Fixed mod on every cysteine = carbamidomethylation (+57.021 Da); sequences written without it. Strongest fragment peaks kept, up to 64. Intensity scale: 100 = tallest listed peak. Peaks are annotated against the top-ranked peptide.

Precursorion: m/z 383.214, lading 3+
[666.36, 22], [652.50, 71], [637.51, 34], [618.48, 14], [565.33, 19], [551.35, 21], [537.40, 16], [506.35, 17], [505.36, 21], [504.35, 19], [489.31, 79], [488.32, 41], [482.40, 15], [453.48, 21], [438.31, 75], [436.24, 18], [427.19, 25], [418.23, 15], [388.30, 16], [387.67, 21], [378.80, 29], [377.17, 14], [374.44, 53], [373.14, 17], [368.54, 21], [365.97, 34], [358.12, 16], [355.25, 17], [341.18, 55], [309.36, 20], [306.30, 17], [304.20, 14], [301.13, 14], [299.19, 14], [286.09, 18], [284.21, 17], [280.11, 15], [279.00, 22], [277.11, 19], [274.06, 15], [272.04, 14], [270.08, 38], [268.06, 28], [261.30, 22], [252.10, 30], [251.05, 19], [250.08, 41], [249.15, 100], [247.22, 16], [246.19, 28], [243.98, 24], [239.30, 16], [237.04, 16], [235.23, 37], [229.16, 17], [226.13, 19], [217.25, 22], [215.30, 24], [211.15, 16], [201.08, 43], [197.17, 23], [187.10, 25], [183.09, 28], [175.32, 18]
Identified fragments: 249.15 a2, 637.51 y5, 387.67 y6++, 277.11 b2, 436.24 y7++, 373.14 y3, 274.06 y2
Leading candidate: YLPHTYVVR, probability 0.95
Calculated monoisotopic mass: 1146.6186 Da
Share of listed intensity explained: 13%
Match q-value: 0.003
From protein: Integral membrane protein 2A (Itm2a, Q61500)

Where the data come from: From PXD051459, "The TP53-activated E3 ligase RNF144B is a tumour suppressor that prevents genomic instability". Source organism: Mus musculus. The study asks which proteins the TP53 target E3 ubiquitin ligase RNF144B controls during suppression of transformation. Oncogene-expressing (E1A and HRas G12V) mouse embryonic fibroblasts carrying a control shRNA against Renilla luciferase or an shRNA against Rnf144b were compared by label-free steady-state proteomics in three biological replicates each. The sample: material: oncogene-expressing (E1A, HRas G12V) mouse embryonic fibroblasts; genotype: control shRNA (Renilla); medium: DMEM with 10% FBS. The sample was digested using trypsin. Data were collected with HCD fragmentation on Orbitrap Eclipse. Expect fragment mass errors of up to 0.5 m/z.